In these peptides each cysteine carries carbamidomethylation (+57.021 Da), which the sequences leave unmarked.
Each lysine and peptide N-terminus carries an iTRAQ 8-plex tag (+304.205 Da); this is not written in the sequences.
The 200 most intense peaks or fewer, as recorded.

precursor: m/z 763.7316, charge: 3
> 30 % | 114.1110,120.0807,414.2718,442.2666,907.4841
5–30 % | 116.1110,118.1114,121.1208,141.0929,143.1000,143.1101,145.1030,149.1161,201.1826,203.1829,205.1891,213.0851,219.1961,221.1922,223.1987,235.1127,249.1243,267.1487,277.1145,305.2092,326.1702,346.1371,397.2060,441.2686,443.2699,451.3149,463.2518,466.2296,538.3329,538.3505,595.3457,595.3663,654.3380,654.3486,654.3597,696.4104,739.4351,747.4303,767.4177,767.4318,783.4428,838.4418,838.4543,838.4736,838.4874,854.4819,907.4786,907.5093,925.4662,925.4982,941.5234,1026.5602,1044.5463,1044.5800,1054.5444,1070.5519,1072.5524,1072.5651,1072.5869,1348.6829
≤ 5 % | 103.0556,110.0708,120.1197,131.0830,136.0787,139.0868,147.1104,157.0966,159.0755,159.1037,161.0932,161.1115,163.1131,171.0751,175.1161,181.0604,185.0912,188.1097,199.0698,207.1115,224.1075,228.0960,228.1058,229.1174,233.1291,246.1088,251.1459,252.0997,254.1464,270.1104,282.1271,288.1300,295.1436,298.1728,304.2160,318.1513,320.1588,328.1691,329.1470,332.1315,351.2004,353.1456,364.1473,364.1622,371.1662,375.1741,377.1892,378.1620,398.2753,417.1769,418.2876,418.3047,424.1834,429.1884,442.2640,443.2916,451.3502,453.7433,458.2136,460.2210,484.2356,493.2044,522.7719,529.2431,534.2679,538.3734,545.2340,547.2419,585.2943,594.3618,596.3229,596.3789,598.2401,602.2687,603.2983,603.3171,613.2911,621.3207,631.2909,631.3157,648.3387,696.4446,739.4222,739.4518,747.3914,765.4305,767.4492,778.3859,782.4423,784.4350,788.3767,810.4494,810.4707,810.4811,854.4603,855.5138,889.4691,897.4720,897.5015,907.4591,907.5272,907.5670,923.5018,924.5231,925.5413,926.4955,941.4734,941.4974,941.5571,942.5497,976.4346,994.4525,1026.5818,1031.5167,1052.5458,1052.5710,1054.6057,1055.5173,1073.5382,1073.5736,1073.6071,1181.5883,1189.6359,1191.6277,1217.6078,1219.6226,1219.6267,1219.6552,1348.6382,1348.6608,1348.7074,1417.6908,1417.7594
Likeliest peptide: HPDLASFFESASTGSK (99%)
PTMs: only the fixed ones; Calculated mass: 2288.1898 Da; Share of listed intensity explained: 54%; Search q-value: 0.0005; From protein: Fibrinogen alpha chain (FGA, A0ABI7Z0H7); Position in protein: 552-567; Order not fixed by the main ion series: P2-D3
Fragment annotation: b1+ = 442.27 | b6-H2O+ = 907.48 | tag reporter = 114.11 | a1+ = 414.27 | b7-H2O+ = 1054.54 | tag reporter = 116.11 | tag reporter = 118.11 | y5+ = 783.44 | y3+ = 595.37 | tag reporter = 121.12 | b3+ = 654.35 | y1+ = 451.31 | y4+ = 696.41 | b5+ = 838.47 | b6+ = 925.50 | intact tag = 305.21 | b4+ = 767.43 | int. PD = 213.09 | y2+ = 538.35 | b6++ = 463.25 | int. PDL = 326.17 | int. FES-H2O = 346.14 | y6+ = 854.48 | b1+ isotope = 443.27 | int. FF-CO = 267.15 | a4+ = 739.44 | int. FE = 277.11 | y7+ = 941.52 | int. PDLA = 397.21 | y8+ = 1070.55 | b9+ = 1348.68 | b7+ = 1072.57 | b10-H2O+ = 1417.69 | b8+ = 1219.66 | b7+ isotope = 1073.57 | H immonium = 110.07 | int. FF = 295.14 | int. AS = 159.08 | int. PDLAS = 484.24 | int. SAS-H2O = 228.10 | b6+ isotope = 926.50 | int. DL = 229.12 | int. PD-CO = 185.09 | y9+ = 1217.61 | a6+ = 897.50 | int. FES = 364.15 | y5-H2O+ = 765.43 | y8-H2O+ = 1052.55 | tag reporter = 120.12 | a5+ = 810.47 | int. FFE = 424.18 | y7-H2O+ = 923.50 | b12-H2O++ = 788.38 | int. SAS = 246.11

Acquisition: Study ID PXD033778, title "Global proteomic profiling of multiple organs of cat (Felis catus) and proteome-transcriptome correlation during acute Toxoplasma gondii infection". Sampled organism(s): Felis catus. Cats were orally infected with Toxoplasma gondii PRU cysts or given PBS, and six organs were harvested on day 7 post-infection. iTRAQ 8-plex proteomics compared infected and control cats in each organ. Sample conditions: time: 7 days post-infection. Protease for the digest: trypsin. The spectra were recorded on TripleTOF 5600.